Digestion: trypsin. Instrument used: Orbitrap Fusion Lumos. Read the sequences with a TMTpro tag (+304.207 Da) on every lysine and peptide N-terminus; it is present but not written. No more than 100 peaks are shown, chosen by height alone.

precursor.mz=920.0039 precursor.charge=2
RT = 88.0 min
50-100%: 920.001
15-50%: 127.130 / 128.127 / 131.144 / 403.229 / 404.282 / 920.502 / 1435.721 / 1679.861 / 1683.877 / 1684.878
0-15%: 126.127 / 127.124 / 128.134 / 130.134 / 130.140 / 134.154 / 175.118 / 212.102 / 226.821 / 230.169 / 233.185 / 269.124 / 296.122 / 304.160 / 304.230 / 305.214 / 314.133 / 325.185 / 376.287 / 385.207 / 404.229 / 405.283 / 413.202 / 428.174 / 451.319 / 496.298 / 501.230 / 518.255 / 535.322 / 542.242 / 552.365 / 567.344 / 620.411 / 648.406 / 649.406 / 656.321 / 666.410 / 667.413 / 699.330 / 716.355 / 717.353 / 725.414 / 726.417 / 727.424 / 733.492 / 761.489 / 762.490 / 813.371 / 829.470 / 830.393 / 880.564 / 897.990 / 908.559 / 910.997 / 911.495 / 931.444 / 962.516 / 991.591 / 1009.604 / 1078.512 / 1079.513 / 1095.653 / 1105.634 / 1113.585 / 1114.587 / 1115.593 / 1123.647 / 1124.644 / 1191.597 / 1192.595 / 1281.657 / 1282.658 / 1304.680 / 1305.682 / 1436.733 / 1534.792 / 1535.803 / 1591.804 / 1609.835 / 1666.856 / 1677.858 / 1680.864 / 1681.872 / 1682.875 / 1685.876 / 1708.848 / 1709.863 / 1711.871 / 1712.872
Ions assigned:
175.118 y1
304.160 y2
403.229 y3
518.255 y4
716.355 y6
830.393 y7
931.444 y8
1078.512 y9
1191.597 y10
1304.680 y11
1435.721 y12
404.282 b1
535.322 b2
648.406 b3
761.489 b4
908.559 b5
1009.604 b6
1123.647 b7
501.230 y4-NH3
699.330 y6-NH3
813.371 y7-NH3
991.591 b6-H2O
1105.634 b7-H2O
376.287 a1
620.411 a3
733.492 a4
880.564 a5
1095.653 a7
910.997 p-H2O^2+
920.001 p^2+
212.102 int NP
296.122 int PTD-H2O
314.133 int PTD
413.202 int PTDV
428.174 int NPTD
542.242 int PTDVE
305.214 tag ion
126.127 tag reporter
127.124 tag reporter
127.130 tag reporter
128.127 tag reporter
128.134 tag reporter
130.134 tag reporter
130.140 tag reporter
131.144 tag reporter
134.154 tag reporter
404.229 y3 M+1
405.283 b1 M+1
649.406 b3 M+1
717.353 y6 M+1
762.490 b4 M+1
911.495 p-H2O^2+ M+1
920.502 p^2+ M+1
1079.513 y9 M+1
1124.644 b7 M+1
1192.595 y10 M+1
1305.682 y11 M+1
1436.733 y12 M+1
Assignment: VMLLFTNPTDVER 0.99
Calculated monoisotopic mass: 1837.9933 Da; Matched intensity: 72%; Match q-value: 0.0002; Measured neutral mass: 1837.993 Da
Likely co-fragmented peptide: VYGTPYQWGPNLLMYNTK [z=3] - y1 451.319, y2 552.365, b2 567.344, y3 666.410, b4 725.414, y4 829.470, b7 1113.585, b12 1680.864